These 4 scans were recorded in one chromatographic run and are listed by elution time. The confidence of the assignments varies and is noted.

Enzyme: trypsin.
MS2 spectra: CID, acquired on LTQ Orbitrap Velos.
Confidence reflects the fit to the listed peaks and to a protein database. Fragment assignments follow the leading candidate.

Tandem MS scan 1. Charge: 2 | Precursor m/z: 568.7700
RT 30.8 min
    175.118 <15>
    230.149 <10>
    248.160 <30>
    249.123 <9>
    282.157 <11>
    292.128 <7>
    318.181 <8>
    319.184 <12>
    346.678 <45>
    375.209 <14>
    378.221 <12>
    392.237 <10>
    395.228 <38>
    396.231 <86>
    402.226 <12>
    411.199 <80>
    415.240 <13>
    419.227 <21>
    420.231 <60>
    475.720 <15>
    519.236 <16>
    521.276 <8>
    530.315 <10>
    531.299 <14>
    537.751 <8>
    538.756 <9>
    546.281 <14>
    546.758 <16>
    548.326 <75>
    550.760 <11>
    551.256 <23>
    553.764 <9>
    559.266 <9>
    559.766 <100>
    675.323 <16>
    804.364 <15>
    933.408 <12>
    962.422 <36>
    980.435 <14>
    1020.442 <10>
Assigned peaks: 175.118 [y1 +R] | 282.157 [y4 2+ +MTR] | 346.678 [y5 2+ +E] | 411.199 [y6 2+ +E] | 475.720 [y7 2+ +E] | 519.236 [y8 2+ +S] | 962.422 [b8] | 415.240 [y3-NH3] | 546.281 [y4-NH3] | 675.323 [y5-NH3] | 804.364 [y6-NH3] | 933.408 [y7-NH3] | 1020.442 [y8-NH3] | 559.766 [parent-H2O 2+]
Likeliest peptide: VSEEEMTRR - 99%
Precursor mass error: -3.3 ppm
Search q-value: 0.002

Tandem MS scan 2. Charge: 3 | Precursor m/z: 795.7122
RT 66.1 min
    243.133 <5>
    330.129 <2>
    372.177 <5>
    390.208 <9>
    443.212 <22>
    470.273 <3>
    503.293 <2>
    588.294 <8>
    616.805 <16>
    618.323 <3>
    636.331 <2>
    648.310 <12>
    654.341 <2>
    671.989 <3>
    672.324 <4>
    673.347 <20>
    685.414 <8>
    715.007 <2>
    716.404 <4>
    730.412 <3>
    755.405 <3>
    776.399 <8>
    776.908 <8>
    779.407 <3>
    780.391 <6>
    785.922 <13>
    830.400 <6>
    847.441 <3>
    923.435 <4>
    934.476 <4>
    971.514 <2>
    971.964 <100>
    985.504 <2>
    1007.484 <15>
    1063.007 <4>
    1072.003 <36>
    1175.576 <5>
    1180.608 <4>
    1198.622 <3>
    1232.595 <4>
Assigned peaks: 830.400 [y14 2+] | 923.435 [y16 2+ +GE] | 971.964 [y17 2+ +P] | 1007.484 [y18 2+ +A] | 671.989 [y18 3+] | 1072.003 [y19 2+ +E] | 715.007 [y19 3+] | 243.133 [b2 +LE] | 372.177 [b3 +E] | 443.212 [b4 +A] | 1063.007 [y19-H2O 2+] | 330.129 [int. EEA] | 672.324 [y18 3+ isotope]
Likeliest peptide: LEEAPGEFDEVIDADPNRNVR - 90%
Precursor mass error: -4.0 ppm
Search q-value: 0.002

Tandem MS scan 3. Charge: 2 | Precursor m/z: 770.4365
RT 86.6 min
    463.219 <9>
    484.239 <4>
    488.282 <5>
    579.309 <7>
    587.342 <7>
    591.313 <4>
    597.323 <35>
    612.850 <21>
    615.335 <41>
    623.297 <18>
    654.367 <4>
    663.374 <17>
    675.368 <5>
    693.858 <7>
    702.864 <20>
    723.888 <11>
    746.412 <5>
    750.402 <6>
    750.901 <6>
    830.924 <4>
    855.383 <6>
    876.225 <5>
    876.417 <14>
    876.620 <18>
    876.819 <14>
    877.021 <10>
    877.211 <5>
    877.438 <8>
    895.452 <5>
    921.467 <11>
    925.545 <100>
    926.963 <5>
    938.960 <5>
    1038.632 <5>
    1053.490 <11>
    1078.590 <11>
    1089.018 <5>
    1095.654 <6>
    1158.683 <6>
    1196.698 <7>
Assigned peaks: 488.282 [y4] | 925.545 [y8] | 1038.632 [y9 +L] | 1095.654 [y10 +G] | 1196.698 [y11 +T] | 663.374 [y12 2+ +E] | 615.335 [b6] | 654.367 [y12-H2O 2+] | 484.239 [b5-H2O] | 597.323 [b6-H2O] | 587.342 [a6]
Likeliest peptide: TLETGLPLVQELAR - 90%
Precursor mass error: -5.4 ppm
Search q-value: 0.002

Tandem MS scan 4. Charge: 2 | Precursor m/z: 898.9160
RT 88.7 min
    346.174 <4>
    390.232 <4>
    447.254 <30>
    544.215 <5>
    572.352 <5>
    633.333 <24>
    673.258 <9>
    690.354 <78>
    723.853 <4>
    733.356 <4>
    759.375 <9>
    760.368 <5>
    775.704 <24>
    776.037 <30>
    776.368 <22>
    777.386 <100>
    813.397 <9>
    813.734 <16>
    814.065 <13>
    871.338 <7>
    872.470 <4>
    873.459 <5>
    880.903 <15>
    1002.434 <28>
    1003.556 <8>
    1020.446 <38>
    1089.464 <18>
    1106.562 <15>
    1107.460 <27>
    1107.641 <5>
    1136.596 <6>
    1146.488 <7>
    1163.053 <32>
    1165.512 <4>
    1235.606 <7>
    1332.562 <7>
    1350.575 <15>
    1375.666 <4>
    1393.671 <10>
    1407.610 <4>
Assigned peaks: nothing assigned
Likeliest peptide: no peptide assigned